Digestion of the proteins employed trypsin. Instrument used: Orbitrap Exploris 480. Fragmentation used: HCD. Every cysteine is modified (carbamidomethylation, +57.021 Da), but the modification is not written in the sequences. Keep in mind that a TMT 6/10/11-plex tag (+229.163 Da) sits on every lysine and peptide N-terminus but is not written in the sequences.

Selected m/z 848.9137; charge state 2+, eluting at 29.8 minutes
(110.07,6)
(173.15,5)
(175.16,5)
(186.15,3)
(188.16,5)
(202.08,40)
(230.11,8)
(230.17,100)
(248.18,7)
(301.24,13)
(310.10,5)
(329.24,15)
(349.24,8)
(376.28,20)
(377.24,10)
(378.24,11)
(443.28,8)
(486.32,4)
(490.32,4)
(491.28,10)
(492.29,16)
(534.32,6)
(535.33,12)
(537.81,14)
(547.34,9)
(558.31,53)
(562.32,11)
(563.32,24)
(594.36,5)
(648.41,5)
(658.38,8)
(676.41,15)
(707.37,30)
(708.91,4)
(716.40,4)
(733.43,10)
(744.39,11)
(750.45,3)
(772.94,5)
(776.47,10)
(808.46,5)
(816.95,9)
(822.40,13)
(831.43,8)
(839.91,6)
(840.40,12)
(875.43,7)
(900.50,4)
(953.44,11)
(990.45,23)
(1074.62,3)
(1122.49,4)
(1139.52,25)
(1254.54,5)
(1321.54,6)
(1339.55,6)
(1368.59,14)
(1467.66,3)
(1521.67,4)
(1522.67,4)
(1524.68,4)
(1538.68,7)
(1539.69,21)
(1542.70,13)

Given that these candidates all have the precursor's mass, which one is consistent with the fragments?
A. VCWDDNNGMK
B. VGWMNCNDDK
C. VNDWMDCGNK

C

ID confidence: firm, 99%
Ion assignments:
230.17: tag ion
301.24: a1
329.24: b1
376.28: y1
443.28: b2
490.32: y2
547.34: y3
558.31: b3
707.37: y4
716.40: a4
744.39: b4
822.40: y5
839.91: precursor-18(2+)
840.40: precursor-17(2+)
875.43: b5
953.44: y6
990.45: b6
1122.49: y7-17
1139.52: y7
1254.54: y8
1321.54: b9
1368.59: y9